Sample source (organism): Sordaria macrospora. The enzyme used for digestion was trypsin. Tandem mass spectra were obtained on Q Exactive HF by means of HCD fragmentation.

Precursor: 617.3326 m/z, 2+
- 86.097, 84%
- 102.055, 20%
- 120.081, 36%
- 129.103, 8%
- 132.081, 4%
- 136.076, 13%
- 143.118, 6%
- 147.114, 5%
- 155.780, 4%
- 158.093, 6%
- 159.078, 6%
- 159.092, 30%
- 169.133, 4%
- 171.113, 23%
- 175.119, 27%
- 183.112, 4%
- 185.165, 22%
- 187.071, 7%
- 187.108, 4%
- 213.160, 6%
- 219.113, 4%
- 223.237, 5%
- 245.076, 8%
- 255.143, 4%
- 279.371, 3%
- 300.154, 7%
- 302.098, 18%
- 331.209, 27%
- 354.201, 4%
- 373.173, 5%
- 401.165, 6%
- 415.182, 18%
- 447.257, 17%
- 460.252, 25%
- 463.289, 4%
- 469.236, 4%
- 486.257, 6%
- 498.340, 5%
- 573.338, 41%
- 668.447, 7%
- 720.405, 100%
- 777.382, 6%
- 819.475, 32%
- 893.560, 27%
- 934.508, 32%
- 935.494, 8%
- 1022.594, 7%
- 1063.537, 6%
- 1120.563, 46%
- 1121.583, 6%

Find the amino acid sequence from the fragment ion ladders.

The precursor sits at m/z 617.3326 with charge 2+, so the neutral mass is 1232.651 Da.

The y series is read from the C-terminus and starts from water plus a proton (19.018):
y1 175.119: +156.101 = R
y? 331.209: +156.090 = a gap consistent with R, or G + V
y? 460.252: +129.043 = E
y? 573.338: +113.086 = L/I
y? 720.405: +147.067 = F
y? 819.475: +99.070 = V
y? 934.508: +115.033 = D
y? 1063.537: +129.029 = E
y? 1120.563: +57.026 = G
MH+ minus the last y ion: 113.09 = L/I

Start at 1.007 (a proton) and follow the b series from the N-terminus:
b2 171.113: +170.106 = a gap consistent with A + V, or G + L/I
b3 300.154: +129.041 = E
b4 415.182: +115.028 = D

Sequence with mass gaps: LGEDVFLE[156.090 Da]R. Read L as L or I.

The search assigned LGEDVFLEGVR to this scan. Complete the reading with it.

- GV: calculated 156.090, observed 156.090
Calculated mass 1232.640 Da; observed 1232.651 Da.

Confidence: 99%
Assigned peaks: 86.097 is immonium L/I | 102.055 is immonium E | 120.081 is immonium F | 143.118 is a2+ | 158.093 is y1-NH3+ | 159.078 is internal GE-CO | 171.113 is b2+ | 175.119 is y1+ | 187.071 is internal GE | 245.076 is internal ED | 300.154 is b3+ | 302.098 is internal GED | 331.209 is y3+ | 401.165 is internal GEDV | 415.182 is b4+ | 460.252 is y4+ | 573.338 is y5+ | 720.405 is y6+ | 819.475 is y7+ | 934.508 is y8+ | 1063.537 is y9+ | 1120.563 is y10+